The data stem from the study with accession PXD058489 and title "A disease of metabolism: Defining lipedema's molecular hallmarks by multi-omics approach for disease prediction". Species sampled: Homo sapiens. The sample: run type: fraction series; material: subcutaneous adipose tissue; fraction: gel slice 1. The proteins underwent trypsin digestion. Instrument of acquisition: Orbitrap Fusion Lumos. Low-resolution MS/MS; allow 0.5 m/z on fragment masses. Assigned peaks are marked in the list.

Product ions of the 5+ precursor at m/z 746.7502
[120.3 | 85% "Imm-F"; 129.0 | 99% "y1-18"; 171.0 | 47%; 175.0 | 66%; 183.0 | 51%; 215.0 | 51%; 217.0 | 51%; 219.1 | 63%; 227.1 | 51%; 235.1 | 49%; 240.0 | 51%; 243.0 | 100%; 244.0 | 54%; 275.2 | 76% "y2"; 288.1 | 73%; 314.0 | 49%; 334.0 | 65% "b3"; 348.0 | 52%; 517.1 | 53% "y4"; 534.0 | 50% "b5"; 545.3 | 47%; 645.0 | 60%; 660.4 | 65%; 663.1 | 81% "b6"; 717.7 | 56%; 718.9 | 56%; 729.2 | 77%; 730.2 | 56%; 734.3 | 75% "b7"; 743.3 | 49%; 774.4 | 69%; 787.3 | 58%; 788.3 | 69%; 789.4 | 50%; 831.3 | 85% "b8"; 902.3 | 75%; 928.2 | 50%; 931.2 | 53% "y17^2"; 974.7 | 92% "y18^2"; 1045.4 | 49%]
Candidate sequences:
1. ADM[Oxidation]EAEAPTFQALEDFSAELIDSGHHASPEIEKK (probable, 90%)
Modified residues: oxidation on M3; Mass error: -0.2 ppm; Explained intensity: 32%; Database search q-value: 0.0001; Taxon: Homo sapiens; Measured neutral mass: 3728.715 Da; Order taken from the database: A1-M3, E4-A5, T9-F16, A18-E30, I31-E32